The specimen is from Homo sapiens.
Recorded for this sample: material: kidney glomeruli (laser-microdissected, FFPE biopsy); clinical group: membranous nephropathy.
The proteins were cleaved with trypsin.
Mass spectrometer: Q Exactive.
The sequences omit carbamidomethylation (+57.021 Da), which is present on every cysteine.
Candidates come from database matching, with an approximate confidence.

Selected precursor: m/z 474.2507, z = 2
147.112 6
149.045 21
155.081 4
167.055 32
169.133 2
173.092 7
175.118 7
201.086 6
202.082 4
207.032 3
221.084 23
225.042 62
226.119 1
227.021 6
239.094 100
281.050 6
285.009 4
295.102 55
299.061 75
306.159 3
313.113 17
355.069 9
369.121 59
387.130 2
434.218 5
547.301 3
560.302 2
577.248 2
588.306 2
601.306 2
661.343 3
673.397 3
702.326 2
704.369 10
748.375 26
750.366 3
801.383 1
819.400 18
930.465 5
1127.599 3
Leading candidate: KN(deam)GSQWVK
Confidence: 65%
Next best: something else 35%
Observed mass: 946.487 Da
Fragment assignments: y1 = 147.11; y6 = 704.37; y7 = 819.40; b6 = 702.33; b7 = 801.38; b2-H2O = 226.12